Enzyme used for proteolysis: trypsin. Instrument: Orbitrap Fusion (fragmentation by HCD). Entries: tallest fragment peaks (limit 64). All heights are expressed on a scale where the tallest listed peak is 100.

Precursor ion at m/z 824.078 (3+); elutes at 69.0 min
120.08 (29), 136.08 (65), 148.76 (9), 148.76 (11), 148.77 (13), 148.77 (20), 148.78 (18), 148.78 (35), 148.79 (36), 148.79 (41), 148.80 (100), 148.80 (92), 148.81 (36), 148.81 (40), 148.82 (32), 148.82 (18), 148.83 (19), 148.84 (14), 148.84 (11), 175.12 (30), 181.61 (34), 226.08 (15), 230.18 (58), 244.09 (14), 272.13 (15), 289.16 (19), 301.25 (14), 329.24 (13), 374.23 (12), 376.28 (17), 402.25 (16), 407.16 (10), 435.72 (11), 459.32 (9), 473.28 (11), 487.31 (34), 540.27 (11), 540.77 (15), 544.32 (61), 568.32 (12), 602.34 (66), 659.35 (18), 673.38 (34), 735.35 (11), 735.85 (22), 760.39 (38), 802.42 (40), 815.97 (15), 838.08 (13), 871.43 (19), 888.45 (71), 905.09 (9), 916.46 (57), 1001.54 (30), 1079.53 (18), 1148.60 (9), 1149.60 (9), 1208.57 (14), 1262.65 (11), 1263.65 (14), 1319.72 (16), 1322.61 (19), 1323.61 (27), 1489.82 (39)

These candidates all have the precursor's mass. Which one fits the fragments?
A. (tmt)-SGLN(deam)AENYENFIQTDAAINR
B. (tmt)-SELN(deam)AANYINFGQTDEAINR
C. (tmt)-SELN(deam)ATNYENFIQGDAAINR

Pick A, (tmt)-SGLN(deam)AENYENFIQTDAAINR.

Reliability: very strong
Fragment ions: 175.12: y1, 289.16: y2, 402.25: y3, 473.28: y4, 544.32: y5, 659.35: y6, 760.39: y7, 888.45: y8, 1001.54: y9, 1148.60: y10, 1262.65: y11, 374.23: b2, 487.31: b3, 602.34: b4, 673.38: b5, 802.42: b6, 916.46: b7, 1079.53: b8, 1208.57: b9, 1322.61: b10, 272.13: y2-NH3, 871.43: y8-NH3, 435.72: y8-H2O²⁺, 459.32: a3, 226.08: int. EN-H2O, 244.09: int. EN, 407.16: int. ENY, 120.08: Imm-F, 136.08: Imm-Y, 1149.60: y10 iso1, 1263.65: y11 iso1, 1323.61: b10 iso1